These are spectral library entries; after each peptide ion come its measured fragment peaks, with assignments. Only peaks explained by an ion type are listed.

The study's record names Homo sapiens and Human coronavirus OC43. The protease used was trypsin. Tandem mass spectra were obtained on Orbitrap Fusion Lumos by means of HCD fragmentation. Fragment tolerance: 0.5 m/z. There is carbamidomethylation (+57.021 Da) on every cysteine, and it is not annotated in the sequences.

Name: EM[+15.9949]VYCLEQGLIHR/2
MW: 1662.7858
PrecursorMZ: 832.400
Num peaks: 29
175.1 31 y1
259.1 51 b2-H2O
277.1 66 b2
312.2 46 y2
358.2 48 b3-H2O
376.2 38 b3
425.2 33 y3
521.1 19 b4-H2O
538.2 14 y4
563.3 12 y9 2+
595.3 38 y5
596.3 8 y5 isotope
644.9 15 y10 2+
694.3 16 y11 2+
723.3 43 y6
724.4 18 y6 isotope
823.4 22 prec-H2O 2+
835.4 9 y7-NH3
852.4 61 y7
853.4 14 y7 isotope
965.5 59 y8
966.7 13 y8 isotope
1108.5 18 y9-NH3 or b9-H2O
1125.5 100 y9
1126.6 34 y9 isotope
1288.6 83 y10
1289.7 45 y10 isotope
1387.7 42 y11
1388.7 19 y11 isotope
Reliability: almost certain

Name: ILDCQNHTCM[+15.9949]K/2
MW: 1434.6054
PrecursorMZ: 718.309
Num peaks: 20
129.1 23 y1-H2O
147.1 44 y1
199.2 100 a2
227.2 42 b2
276.1 38 y2-H2O
294.3 19 y2
314.2 15 a3
342.1 36 b3
454.2 27 y3
502.3 81 b4
547.7 41 y8 2+
555.1 40 y4
605.2 85 y9 2+
661.7 96 y10 2+
709.2 33 prec-H2O 2+
806.3 32 y6
881.4 28 b7
1191.4 17 y9-H2O
1209.4 53 y9
1210.3 29 y9 isotope
Reliability: almost certain